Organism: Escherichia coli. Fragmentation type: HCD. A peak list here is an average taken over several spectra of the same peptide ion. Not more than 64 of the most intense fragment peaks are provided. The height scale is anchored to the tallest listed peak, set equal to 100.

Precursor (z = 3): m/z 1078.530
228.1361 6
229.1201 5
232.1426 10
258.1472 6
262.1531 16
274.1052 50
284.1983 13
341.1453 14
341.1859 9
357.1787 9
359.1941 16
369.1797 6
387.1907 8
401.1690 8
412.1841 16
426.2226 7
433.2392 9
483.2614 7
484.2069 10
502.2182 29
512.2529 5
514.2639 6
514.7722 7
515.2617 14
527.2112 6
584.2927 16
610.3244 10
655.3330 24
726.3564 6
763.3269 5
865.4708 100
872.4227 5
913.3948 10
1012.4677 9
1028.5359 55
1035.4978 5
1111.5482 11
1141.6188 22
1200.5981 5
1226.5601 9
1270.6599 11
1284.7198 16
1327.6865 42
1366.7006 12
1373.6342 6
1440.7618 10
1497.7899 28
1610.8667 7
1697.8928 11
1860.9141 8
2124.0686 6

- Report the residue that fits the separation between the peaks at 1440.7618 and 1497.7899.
  Subtraction gives 57.0281, which matches the residue mass of glycine (G) (57.0215).

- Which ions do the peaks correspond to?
  232.1426 = y2, 426.2226 = y4, 584.2927 = y6, 655.3330 = y7, 865.4708 = y9, 433.2392 = y9^2, 1028.5359 = y10, 514.7722 = y10^2, 1141.6188 = y11, 1270.6599 = y12, 1327.6865 = y13, 1440.7618 = y14, 1497.7899 = y15, 1610.8667 = y16, 1697.8928 = y17, 1366.7006 = y26^2, 274.1052 = b3, 387.1907 = b4, 502.2182 = b5, 913.3948 = b9, 1012.4677 = b10, 1111.5482 = b11, 1226.5601 = b12, 1373.6342 = b13, 369.1797 = b4-H2O, 484.2069 = b5-H2O, 359.1941 = a4, 228.1361 = internal-GLG, 229.1201 = internal-LD, 258.1472 = internal-SLG, 284.1983 = internal-LGL, 341.1453 = internal-PDQ, 357.1787 = internal-GLGE, 401.1690 = internal-DGLD, 412.1841 = internal-PDQA, 610.3244 = internal-PDQAVV

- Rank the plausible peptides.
  TDGLDPDQAVVDFYSLGLGEIYPIAASHGRG
Match probability: 99%

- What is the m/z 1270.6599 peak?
  The peak at m/z 1270.6599 is the ion y12, which here means the last 12 residues (EIYPIAASHGRG), charge 1+.